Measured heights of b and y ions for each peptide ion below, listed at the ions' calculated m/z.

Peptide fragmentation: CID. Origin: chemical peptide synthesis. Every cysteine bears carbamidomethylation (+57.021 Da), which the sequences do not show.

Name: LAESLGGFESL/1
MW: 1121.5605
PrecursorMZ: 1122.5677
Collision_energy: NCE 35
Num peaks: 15
348.177 2 y3
401.203 4 b4
495.245 3 y4
514.287 12 b5
552.266 1 y5
571.309 7 b6
609.288 35 y6
628.330 22 b7
722.372 33 y7
775.398 46 b8
809.404 24 y8
904.441 76 b9
938.447 30 y9
991.473 100 b10
1009.484 12 y10

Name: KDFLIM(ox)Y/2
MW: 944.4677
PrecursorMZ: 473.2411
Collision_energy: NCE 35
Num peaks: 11
182.081 36 y1
244.129 3 b2
329.117 87 y2
382.704 35 b6++
391.198 5 b3
442.201 24 y3
504.282 18 b4
555.285 4 y4
617.366 100 b5
702.353 2 y5
764.401 72 b6

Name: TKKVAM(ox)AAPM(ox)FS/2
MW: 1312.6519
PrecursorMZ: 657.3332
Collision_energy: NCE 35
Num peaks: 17
253.118 1 y2
358.245 2 b3
457.313 7 b4
497.206 60 y4
528.350 11 b5
531.278 16 b10++
568.244 15 y5
604.812 29 b11++
639.281 100 y6
675.386 7 b6
746.423 6 b7
786.316 4 y7
817.460 50 b8
857.353 7 y8
914.513 1 b9
956.422 2 y9
1084.517 6 y10

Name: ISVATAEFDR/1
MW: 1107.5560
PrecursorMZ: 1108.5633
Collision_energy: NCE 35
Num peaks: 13
371.229 3 b4
437.214 100 y3
472.277 12 b5
543.314 13 b6
566.257 17 y4
637.294 46 y5
672.356 13 b7
738.342 35 y6
809.379 37 y7
819.425 13 b8
908.447 56 y8
934.452 33 b9
995.479 37 y9

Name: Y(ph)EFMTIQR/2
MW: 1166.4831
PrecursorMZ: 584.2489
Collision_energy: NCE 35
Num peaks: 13
175.119 9 y1
303.178 39 y2
373.080 56 b2
416.262 40 y3
517.309 90 y4
520.148 54 b3
648.350 59 y5
651.188 31 b4
752.236 19 b5
795.418 100 y6
865.320 24 b6
924.461 7 y7
993.379 29 b7

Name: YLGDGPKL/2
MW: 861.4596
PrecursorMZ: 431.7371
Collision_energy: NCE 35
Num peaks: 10
277.155 32 b2
334.176 2 b3
357.250 2 y3
366.190 2 b7++
414.271 12 y4
449.203 4 b4
529.298 2 y5
586.320 100 y6
699.404 6 y7
731.372 5 b7

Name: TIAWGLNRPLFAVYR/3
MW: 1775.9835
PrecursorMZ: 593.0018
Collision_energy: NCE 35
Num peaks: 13
215.139 4 b2
286.176 2 b3
456.756 3 b8++
472.255 2 b4
511.301 2 y8++
561.825 2 b10++
568.322 4 y9++
624.864 3 y10++
653.375 27 y11++
655.356 1 y5
746.415 24 y12++
781.933 100 y13++
865.493 3 y7